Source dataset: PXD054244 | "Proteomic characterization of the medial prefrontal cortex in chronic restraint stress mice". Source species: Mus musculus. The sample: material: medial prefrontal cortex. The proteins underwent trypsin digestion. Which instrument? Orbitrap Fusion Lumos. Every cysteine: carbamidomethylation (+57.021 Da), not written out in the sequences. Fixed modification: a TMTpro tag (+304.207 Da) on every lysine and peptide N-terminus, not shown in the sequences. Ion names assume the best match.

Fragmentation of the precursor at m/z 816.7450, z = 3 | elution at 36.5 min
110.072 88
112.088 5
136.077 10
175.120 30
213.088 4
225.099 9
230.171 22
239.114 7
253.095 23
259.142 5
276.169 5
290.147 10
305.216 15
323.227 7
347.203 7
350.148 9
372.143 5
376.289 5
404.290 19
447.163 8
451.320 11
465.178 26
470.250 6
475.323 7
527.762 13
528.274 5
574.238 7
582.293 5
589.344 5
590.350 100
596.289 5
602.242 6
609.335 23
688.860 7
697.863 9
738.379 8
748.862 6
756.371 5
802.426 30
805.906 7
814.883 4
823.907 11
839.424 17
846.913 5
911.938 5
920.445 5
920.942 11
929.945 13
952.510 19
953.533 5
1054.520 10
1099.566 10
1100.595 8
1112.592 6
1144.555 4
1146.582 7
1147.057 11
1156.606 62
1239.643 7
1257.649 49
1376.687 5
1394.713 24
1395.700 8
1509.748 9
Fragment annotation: 175.120 y1 +R; 276.169 y2 +T; 347.203 y3 +A; 609.335 y5 +YV; 738.379 y6 +E; 839.424 y7 +T; 952.510 y8 +L; 1099.566 y9 +F; 1156.606 y10 +G; 1257.649 y11 +T; 1394.713 y12 +H; 697.863 y12²⁺; 1509.748 y13 +D; 823.907 y14²⁺ +H; 929.945 y16²⁺ +PD; 404.290 b1 +V; 475.323 b2 +A; 590.350 b3 +D; 802.426 b5 +PD; 470.250 b6²⁺ +H; 1054.520 b7 +D; 527.762 b7²⁺; 596.289 b8²⁺ +H; 748.862 b11²⁺ +TGF; 920.445 b14²⁺ +LTE; 259.142 y2-NH3; 1239.643 y11-H2O; 1376.687 y12-H2O; 688.860 y12-H2O²⁺; 814.883 y14-H2O²⁺; 920.942 y16-H2O²⁺; 846.913 b13-H2O²⁺; 376.289 a1; 213.088 DP internal; 225.099 DH-CO internal; 239.114 HT internal; 253.095 DH internal; 350.148 PDH internal; 465.178 DPDH internal; 110.072 Imm-H; 112.088 Imm-R-NH3; 136.077 Imm-Y; 305.216 cleaved tag
Proposed peptide: VADPDHDHTGFLTEYVATR (confidence 99%)
Formula: C102[13C]7H163N27[15N]2O35
Monoisotopic mass: 2447.2042 Da
Share of listed intensity explained: 82%
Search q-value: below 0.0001
Order taken from the database: P4-D5, Y15-V16